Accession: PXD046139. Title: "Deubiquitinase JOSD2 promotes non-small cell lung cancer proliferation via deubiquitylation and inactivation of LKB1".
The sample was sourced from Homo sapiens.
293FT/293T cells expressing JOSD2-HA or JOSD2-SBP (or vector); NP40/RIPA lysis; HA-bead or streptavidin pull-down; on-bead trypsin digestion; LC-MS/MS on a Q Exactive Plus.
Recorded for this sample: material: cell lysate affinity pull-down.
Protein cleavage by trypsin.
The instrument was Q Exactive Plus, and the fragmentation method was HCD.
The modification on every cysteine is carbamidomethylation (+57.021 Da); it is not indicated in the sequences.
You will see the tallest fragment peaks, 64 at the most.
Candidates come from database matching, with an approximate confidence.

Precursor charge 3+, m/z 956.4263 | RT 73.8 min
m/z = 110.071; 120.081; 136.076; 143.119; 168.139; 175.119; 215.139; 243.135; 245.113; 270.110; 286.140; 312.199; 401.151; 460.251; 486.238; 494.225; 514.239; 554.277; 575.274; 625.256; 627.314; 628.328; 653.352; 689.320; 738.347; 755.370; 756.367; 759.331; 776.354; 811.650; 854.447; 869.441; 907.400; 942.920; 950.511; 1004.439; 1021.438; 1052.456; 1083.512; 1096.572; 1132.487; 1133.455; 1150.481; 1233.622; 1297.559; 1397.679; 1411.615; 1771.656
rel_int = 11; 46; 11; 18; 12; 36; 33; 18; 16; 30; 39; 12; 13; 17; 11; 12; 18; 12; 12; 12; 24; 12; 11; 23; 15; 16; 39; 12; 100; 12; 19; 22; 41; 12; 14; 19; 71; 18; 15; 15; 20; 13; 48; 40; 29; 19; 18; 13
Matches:
1. IEPGDMLLQVNDMNFENMSNDDAVR [0.99]
Precursor mass error: -0.0 ppm
Share of listed intensity explained: 69%
Cleavages seen: 14 of 24
Order taken from the database: I1-E2, P3-L7, Q9-V10, N11-M13, D22-V24
Fragment matches: 175.12 y1+, 460.25 y4+, 575.27 y5+, 689.32 y6+, 776.35 y7+, 907.40 y8+, 1021.44 y9+, 1150.48 y10+, 1297.56 y11+, 1411.62 y12+, 243.14 b2+, 756.37 b7+, 869.44 b8+, 1096.57 b10+, 759.33 y7-NH3+, 1132.49 y10-H2O+, 1133.46 y10-NH3+, 494.23 b5-H2O+, 625.26 b6-H2O+, 738.35 b7-H2O+, 215.14 a2+, 270.11 internal-PGD, 286.14 internal-DAV, 401.15 internal-PGDM, 627.31 internal-PGDMLL, 120.08 F immonium